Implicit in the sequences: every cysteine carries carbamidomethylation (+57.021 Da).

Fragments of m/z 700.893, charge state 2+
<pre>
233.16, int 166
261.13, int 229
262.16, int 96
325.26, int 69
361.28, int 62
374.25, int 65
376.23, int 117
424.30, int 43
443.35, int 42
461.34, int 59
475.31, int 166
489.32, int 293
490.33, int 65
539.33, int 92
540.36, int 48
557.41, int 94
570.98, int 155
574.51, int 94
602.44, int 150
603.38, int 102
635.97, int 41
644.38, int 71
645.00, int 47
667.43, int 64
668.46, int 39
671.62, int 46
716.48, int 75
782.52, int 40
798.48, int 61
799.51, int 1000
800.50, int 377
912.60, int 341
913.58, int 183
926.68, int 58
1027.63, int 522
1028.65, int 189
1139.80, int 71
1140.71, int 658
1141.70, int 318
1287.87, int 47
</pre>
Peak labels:
361.28  y3 +VDK
475.31  y4 +N
799.51  y7 +NPL
912.60  y8 +I
1027.63  y9 +D
1140.71  y10 +L
570.98  y10²⁺
1287.87  y11 +F
644.38  y11²⁺
261.13  b2 +IF
374.25  b3 +L
489.32  b4 +D
602.44  b5 +I
716.48  b6 +N
926.68  b8 +PL
1139.80  b10 +NV
667.43  y6-H2O
782.52  y7-NH3
233.16  a2
461.34  a4
574.51  a5
490.33  b4+i
800.50  y7+i
913.58  y8+i
1028.65  y9+i
1141.70  y10+i
Ranked matches:
1) IFLDINPLNVDK	99%
Modified residues: none; Chemical formula: C65H105N15O19; Calculated mass: 1399.7711 Da; Matched intensity: 85%; Cleavages seen: 9 of 11

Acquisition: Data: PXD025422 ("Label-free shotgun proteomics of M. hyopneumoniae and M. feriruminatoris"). Organisms in this study: Mesomycoplasma hyopneumoniae 232 and Mycoplasma feriruminatoris. Recorded for this sample: strain: 232; material: cells; medium: Hayflick medium without glucose with 0.5% sodium pyruvate; time: 48 h growth. Proteins were cut into peptides with trypsin. Acquisition details: instrument LTQ Orbitrap Velos, fragmentation CID. Fragments were measured at unit resolution, so match them within 0.5 m/z.